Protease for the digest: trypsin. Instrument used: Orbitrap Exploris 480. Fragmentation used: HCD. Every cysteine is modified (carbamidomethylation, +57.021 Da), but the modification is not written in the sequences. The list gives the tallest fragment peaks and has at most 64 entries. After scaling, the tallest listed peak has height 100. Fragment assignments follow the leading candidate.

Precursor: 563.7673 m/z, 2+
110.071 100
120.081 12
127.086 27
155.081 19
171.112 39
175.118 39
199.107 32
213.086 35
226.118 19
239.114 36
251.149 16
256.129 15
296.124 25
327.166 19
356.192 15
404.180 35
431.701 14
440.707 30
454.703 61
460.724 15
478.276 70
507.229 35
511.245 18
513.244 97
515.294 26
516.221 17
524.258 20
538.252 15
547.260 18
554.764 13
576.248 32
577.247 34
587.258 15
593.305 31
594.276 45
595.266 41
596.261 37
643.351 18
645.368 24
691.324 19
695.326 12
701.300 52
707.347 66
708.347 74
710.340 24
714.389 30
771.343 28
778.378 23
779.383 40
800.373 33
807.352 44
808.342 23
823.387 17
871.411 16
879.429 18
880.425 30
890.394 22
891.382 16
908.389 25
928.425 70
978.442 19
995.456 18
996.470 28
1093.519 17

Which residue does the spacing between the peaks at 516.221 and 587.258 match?
The gap is 71.037, which matches alanine (A), residue mass 71.037.

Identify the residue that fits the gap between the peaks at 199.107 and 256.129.
The spacing comes out at 57.022. That corresponds to glycine (G), residue mass 57.021.

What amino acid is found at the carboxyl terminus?
S, serine.

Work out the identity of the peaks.
110.07: immonium H
513.24: y10++
928.43: y9
454.70: b9++
701.30: y6
171.11: a2
800.37: y7
199.11: b2
593.31: b7-H2O
771.34: b8
890.39: b9-H2O
327.17: b4
226.12: internal-PGA
511.25: b10++
516.22: y4
891.38: b9-NH3
871.41: y8
587.26: y5
356.19: y3
256.13: b3
554.76: precursor-H2O++

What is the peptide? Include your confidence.
TPGAVNACHLS (0.99)

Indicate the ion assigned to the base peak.
For m/z 110.071, the assignment is immonium H: the immonium ion of histidine.

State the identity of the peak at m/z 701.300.
The m/z 701.300 peak is y6, meaning the last 6 residues (NACHLS), charge 1+.

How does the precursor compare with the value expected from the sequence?
The deviation from the calculated m/z of 563.7691 is -3.2 ppm.

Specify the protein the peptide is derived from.
Lysozyme C (LYZ, P61626), residues 88 to 98.